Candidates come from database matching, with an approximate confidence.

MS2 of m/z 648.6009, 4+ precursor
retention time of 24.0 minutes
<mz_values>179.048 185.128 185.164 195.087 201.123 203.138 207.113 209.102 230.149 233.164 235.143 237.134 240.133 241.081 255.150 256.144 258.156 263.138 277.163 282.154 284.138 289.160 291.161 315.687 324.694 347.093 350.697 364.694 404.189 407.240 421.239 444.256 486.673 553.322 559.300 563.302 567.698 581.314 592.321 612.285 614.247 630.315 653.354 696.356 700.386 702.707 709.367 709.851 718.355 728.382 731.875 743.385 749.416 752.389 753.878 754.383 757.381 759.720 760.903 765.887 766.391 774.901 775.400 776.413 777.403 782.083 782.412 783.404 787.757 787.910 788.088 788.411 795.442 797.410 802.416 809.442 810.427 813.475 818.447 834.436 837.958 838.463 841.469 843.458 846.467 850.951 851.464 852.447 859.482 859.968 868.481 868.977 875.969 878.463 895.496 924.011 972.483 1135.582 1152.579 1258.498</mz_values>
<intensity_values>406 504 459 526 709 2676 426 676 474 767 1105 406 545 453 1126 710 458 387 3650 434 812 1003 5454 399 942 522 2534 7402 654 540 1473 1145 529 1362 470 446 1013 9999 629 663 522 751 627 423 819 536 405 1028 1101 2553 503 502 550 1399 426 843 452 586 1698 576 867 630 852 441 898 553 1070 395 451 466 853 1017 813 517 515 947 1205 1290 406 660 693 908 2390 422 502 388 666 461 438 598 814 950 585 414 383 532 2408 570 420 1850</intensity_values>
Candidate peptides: {"TRVSHFLPWIRSHTKEENGLAL": "90%"}
Mods: none
Formula: C117H183N35O32
Monoisotopic mass: 2590.3768 Da
Share of listed intensity explained: 40%
Protein: Urokinase-type plasminogen activator (PLAU, P00749)
Protein positions: 410-431
Organism: Homo sapiens
Peak assignments:
581.31  b5
364.69  b6++
291.16  b5++
203.14  y2
728.38  b6
841.47  b7
421.24  b7++
553.32  a5
813.48  a7
444.26  b4
809.44  b13++
700.39  a6
859.97  b14++
875.97  y15++
924.01  b15++
185.13  y2-H2O
258.16  b2
563.30  b5-H2O
282.15  b5-H2O++
850.95  b14-H2O++

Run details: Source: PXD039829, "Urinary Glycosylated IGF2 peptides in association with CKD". The biological material was derived from Homo sapiens. Experimental condition: material: urine; method: CE-MS/MS, Orbitrap Velos, positive mode, HCD. Undigested sample; no protease applied.